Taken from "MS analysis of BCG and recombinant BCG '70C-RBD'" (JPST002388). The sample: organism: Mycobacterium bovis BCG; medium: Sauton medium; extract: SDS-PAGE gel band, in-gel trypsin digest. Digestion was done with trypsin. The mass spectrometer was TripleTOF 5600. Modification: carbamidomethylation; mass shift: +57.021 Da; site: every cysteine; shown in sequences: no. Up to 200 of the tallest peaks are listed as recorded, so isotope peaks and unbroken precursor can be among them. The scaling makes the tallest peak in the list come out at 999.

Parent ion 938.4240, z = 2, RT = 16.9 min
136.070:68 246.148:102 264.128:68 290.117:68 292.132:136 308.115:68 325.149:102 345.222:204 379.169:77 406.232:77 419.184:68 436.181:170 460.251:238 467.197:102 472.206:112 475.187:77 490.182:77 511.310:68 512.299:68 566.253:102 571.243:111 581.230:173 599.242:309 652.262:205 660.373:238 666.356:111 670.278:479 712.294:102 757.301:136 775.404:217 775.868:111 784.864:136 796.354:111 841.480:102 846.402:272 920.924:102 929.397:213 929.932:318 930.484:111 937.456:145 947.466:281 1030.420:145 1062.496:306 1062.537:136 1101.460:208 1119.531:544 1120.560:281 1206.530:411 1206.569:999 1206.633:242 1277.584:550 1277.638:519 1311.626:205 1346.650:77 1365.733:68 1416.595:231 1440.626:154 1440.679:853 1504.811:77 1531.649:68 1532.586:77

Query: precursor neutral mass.
From (m/z − 1.00728) × 2 we get 1874.833 Da.

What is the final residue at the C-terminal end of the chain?
R, that is, arginine.

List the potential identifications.
SGYQYASGDTADTVDVAR
Estimated confidence: near certain, 99%

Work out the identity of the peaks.
345.222 y3+ +VAR, 460.251 y4+ +D, 660.373 y6+ +TV, 775.404 y7+ +D, 947.466 y9+ +TA, 1062.496 y10+ +D, 1119.531 y11+ +G, 1206.569 y12+ +S, 1277.584 y13+ +A, 1440.679 y14+ +Y, 784.864 y15++ +Q, 436.181 b4+, 599.242 b5+ +Y, 670.278 b6+ +A, 757.301 b7+ +S, 1030.420 b10+ +GDT, 1101.460 b11+ +A, 1416.595 b14+ +DTV, 1531.649 b15+ +D, 775.868 y15-H2O++, 290.117 b3-H2O+, 581.230 b5-H2O+, 652.262 b6-H2O+

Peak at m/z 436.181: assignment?
m/z 436.181 corresponds to b4+, i.e. the first 4 residues (SGYQ), charge 1+.

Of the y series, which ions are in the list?
y3, y4, y6, y7, y9, y10, y11, y12, y13, y14 and y15.

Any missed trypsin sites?
No missed sites.